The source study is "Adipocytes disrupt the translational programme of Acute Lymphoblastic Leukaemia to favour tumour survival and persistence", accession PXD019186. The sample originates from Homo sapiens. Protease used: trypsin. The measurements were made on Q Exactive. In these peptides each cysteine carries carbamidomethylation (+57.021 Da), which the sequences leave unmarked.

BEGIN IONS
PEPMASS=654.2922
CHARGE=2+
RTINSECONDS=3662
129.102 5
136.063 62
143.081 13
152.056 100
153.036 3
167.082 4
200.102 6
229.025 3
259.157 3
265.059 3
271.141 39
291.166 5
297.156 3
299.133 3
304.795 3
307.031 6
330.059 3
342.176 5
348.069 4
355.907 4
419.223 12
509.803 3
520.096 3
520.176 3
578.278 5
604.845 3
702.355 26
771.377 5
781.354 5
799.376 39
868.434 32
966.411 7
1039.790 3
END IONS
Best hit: AAQAPS[Phospho]PWGASGK
Estimated confidence: 99%
PTMs: phosphorylation on S6
Formula: C54H83N16O20P
Precursor mass error: -0.7 ppm
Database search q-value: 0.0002
Observed mass: 1306.570 Da
Order not fixed by the main ion series: P5-S6, P7-W8, G9-A10, S11-K13
Explained peaks: 291.166 [y3 +SGK], 419.223 [y5 +GA], 702.355 [y7 +PW], 966.411 [y9 +PS[Phospho]], 143.081 [b2 +AA], 271.141 [b3 +Q], 342.176 [b4 +A], 129.102 [y1-H2O], 771.377 [y8-H3PO4], 868.434 [y9-H3PO4], 297.156 [internal QAP]